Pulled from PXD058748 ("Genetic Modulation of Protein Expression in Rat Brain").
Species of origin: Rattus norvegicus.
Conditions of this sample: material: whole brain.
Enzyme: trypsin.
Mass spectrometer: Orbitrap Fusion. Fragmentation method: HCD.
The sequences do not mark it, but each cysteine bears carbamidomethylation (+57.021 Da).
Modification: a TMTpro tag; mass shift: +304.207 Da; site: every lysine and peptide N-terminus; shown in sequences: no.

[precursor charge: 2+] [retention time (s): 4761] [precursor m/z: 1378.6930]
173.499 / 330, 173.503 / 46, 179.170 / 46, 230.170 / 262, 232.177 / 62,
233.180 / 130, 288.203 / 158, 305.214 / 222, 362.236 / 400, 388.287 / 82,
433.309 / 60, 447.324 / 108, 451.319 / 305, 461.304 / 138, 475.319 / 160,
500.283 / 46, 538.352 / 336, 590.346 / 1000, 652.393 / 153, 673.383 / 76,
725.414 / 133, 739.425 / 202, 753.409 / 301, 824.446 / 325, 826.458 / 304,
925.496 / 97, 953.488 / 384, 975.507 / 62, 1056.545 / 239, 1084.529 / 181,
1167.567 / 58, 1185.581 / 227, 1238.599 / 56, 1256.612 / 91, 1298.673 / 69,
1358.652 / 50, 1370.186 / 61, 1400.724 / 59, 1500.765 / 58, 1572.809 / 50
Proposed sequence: GLDYAEMTATTLETESSNSK (prob. 0.99)
Modified residues: only the fixed ones
Precursor mass error: -0.2 ppm
Share of listed intensity explained: 78%
Backbone bonds with an ion: 16 of 19
From protein: Neurobeachin (Nbea, A0A8I6AP41)
Protein positions: 1223-1242
Measured neutral mass: 2755.371 Da
Order not fixed by the main ion series: L12-E13, T14-E15
Fragment ions:
* 305.214 = cleaved tag
* 362.236 = b(1)
* 433.309 = y(1)-H2O
* 447.324 = a(2)
* 451.319 = y(1)
* 475.319 = b(2)
* 538.352 = y(2)
* 590.346 = b(3)
* 652.393 = y(3)
* 725.414 = a(4)
* 739.425 = y(4)
* 753.409 = b(4)
* 824.446 = b(5)
* 826.458 = y(5)
* 925.496 = a(6)
* 953.488 = b(6)
* 1056.545 = y(7)
* 1084.529 = b(7)
* 1167.567 = b(8)-H2O
* 1185.581 = b(8)
* 1238.599 = b(9)-H2O
* 1256.612 = b(9)
* 1298.673 = y(9)
* 1370.186 = precursor-NH3++
* 1500.765 = y(11)